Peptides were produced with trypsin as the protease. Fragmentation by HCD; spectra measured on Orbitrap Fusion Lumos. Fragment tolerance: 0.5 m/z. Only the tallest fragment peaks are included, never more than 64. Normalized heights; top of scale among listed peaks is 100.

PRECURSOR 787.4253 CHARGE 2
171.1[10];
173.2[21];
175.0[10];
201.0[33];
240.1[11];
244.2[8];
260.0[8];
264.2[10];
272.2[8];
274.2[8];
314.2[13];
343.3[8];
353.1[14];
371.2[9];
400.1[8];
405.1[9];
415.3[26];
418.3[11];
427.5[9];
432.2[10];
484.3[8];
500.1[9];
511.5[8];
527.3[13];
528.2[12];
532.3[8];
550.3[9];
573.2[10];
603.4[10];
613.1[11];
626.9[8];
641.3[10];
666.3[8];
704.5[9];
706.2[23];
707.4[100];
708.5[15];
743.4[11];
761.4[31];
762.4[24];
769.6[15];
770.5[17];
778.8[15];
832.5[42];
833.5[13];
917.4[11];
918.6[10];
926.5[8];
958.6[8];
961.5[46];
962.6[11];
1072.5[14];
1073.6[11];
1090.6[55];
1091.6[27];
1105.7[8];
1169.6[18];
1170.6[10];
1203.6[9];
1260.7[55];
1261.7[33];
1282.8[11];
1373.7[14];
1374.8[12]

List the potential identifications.
1. TVIGLEEAGTGQGTIK (99%)

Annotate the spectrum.
y13 at 1260.7 | y11 at 1090.6 | y10 at 961.5 | y9 at 832.5 | y13 M+1 at 1261.7 | b2 at 201.0 | y8 at 761.4 | y11 M+1 at 1091.6 | a2 at 173.2 | y14 at 1373.7 | b4-H2O at 353.1 | y11-H2O at 1072.5 | y9 M+1 at 833.5 | b3 at 314.2 | y14 M+1 at 1374.8 | y8-H2O at 743.4 | y4 at 418.3 | y11-H2O M+1 at 1073.6 | y10 M+1 at 962.6 | y6 at 603.4 | b4 at 371.2 | y7 at 704.5 | y12 at 1203.6 | a4 or y3-H2O at 343.3 | b5 at 484.3